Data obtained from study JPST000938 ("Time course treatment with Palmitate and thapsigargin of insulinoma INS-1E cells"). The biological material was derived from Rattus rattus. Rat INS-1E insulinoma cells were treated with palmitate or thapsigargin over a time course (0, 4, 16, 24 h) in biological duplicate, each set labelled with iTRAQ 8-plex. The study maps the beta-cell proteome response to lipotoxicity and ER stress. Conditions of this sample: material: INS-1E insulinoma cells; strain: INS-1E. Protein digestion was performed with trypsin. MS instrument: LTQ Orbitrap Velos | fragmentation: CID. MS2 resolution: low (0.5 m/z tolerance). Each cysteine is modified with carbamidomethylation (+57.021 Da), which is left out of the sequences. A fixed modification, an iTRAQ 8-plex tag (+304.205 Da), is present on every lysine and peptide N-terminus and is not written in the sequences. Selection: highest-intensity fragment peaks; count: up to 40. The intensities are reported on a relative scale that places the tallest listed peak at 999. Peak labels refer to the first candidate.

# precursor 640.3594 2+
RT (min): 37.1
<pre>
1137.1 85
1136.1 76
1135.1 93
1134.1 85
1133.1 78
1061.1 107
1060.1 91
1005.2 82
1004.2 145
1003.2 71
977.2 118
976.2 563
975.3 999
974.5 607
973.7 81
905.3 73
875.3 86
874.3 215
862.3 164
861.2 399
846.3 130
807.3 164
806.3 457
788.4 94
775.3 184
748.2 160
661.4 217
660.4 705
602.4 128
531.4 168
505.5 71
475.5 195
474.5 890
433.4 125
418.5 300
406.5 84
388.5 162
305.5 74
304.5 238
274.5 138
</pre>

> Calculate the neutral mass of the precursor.
First m/z − 1.00728, then × 2: 1278.704 Da.

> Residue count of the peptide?
9 residues in total.

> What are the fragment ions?
474.5 y4
660.4 y6
775.3 y7
388.5 y7++
874.3 y8
505.5 b2
806.3 b5
905.3 b6
602.4 b3-H2O
788.4 b5-H2O
475.5 y4 isotope
661.4 y6 isotope
807.3 b5 isotope
875.3 y8 isotope

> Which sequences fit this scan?
TVDADVLSR
Probability correct: 98%
Other candidates: none

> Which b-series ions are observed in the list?
b2, b5 and b6.

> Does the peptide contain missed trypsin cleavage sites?
The peptide contains none.